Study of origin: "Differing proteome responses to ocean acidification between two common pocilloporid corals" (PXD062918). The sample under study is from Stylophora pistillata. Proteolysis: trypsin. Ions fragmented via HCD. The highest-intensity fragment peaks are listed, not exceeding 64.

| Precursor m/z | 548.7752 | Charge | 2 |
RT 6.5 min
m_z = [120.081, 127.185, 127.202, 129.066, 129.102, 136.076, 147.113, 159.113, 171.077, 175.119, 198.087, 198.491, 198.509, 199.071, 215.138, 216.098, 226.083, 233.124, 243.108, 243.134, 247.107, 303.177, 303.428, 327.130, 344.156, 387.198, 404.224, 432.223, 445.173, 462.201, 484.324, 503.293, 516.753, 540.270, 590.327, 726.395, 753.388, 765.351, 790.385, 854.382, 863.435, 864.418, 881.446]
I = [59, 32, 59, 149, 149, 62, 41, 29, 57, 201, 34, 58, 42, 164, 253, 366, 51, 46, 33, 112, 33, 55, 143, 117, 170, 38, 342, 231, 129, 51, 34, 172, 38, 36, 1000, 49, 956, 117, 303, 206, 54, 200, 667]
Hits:
1. TNQYSVTQR, 99%
Modifications: none
Taxon: Stylophora pistillata
Identified fragments: y5 590.33, y6 753.39, y7 881.45, b2 216.10, y3 404.22, y7-H2O^2 432.22, y1 175.12, y7-NH3 864.42, y4 503.29, b3 344.16, b2-NH3 199.07, b3-NH3 327.13, Imm-Y 136.08, y2 303.18, y7-H2O 863.44, y3-NH3 387.20, b2-H2O 198.09, int NQ 243.11